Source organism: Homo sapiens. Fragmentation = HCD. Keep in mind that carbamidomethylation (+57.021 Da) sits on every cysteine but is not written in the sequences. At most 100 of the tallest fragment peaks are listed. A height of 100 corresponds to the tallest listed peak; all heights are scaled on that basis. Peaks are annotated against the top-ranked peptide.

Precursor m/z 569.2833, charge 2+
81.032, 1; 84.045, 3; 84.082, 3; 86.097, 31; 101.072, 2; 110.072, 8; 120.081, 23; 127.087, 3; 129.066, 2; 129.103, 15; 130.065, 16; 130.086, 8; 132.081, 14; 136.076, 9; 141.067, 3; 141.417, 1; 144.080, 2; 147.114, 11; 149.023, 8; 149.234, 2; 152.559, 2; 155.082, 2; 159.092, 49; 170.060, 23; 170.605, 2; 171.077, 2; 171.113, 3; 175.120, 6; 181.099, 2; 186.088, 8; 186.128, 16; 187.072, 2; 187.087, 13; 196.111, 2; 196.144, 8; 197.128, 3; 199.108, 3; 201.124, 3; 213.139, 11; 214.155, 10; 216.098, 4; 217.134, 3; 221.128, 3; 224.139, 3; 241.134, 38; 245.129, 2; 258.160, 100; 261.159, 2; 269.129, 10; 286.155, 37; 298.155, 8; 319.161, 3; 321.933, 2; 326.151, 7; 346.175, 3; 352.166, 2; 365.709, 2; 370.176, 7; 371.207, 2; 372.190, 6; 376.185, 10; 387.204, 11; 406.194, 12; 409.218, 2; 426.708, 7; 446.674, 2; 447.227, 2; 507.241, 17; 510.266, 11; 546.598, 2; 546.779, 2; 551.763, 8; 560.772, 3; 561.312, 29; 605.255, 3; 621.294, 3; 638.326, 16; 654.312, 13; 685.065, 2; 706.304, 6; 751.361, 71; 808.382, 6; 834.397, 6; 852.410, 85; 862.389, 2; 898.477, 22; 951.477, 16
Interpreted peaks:
147.114 → y1 +K
319.161 → y3 +GD
406.194 → y4 +S
507.241 → y5 +T
654.312 → y6 +F
751.361 → y7 +P
376.185 → y7++
852.410 → y8 +T
426.708 → y8++
951.477 → y9 +V
286.155 → b2 +WV
387.204 → b3 +T
129.103 → y1-H2O
130.086 → y1-NH3
834.397 → y8-H2O
258.160 → a2
560.772 → parent-NH3++
171.113 → int. TP-CO
181.099 → int. TP-H2O
199.108 → int. TP
201.124 → int. VT
217.134 → int. PF-CO
245.129 → int. PF
346.175 → int. TPF
447.227 → int. TPFT
605.255 → int. PFTSGD
84.082 → imm(K-NH3)
120.081 → imm(F)
159.092 → imm(W)
Sequences that fit:
#1 WVTPFTSGDK	very strong
Monoisotopic mass: 1136.5502 Da | Precursor mass error: +1.6 ppm | Matched intensity: 55% | Bond coverage: 8 of 9 | Organism: Homo sapiens | Precursor neutral mass: 1136.552 Da | Residues whose order the peaks leave open: G8-D9